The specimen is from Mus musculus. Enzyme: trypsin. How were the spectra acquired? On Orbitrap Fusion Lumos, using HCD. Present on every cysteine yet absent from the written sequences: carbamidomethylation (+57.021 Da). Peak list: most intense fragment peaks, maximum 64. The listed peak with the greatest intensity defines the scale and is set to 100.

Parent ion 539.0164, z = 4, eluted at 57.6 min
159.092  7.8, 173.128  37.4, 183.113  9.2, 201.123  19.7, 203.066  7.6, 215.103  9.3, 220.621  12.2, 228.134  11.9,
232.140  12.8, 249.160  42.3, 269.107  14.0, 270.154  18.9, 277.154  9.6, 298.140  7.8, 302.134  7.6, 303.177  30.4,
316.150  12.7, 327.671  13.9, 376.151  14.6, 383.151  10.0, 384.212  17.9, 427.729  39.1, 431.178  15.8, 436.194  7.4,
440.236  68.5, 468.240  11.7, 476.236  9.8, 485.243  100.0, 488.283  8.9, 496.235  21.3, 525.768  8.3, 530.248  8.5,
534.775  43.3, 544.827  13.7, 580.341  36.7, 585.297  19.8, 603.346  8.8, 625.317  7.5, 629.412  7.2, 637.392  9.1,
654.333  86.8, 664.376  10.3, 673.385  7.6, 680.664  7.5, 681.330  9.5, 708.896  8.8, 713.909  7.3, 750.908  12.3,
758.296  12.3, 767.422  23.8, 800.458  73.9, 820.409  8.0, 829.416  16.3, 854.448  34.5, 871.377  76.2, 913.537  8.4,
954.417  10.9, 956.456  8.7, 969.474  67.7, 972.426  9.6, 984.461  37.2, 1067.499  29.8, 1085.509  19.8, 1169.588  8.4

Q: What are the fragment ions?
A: y9++ at 485.243, y6 at 654.333, b7 at 871.377, y4 at 440.236, y9 at 969.474, y10++ at 534.775, y8++ at 427.729, internal TV-CO at 173.128, b8 at 984.461, y8 at 854.448, y3 at 303.177, b9-H2O at 1067.499, y7 at 767.422, b4 at 496.235, b9 at 1085.509, y11++ at 585.297, internal TV at 201.123, y5++ at 270.154, y7++ at 384.212, y15++ at 829.416, internal DSLD at 431.178, internal PYD at 376.151, internal MH at 269.107, y6++ at 327.671, y2 at 232.140, internal TVD at 316.150, y4++ at 220.621, b2 at 228.134, a4 at 468.240, internal NMH at 383.151, y9-H2O++ at 476.236, internal VD at 215.103, internal TV-H2O at 183.113, y11 at 1169.588, y10-H2O++ at 525.768, y15-H2O++ at 820.409, internal TVD-H2O at 298.140, internal VDS at 302.134, internal DS at 203.066, y18+++ at 680.664, b7++ at 436.194

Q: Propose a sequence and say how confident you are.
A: LNMHPYDLTVDSLDVHAGR (secure)

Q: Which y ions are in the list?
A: y2, y3, y4, y5, y6, y7, y8, y9, y10, y11, y15 and y18.

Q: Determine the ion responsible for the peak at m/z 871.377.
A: That peak, m/z 871.377, is b7: the first 7 residues (LNMHPYD), charge 1+.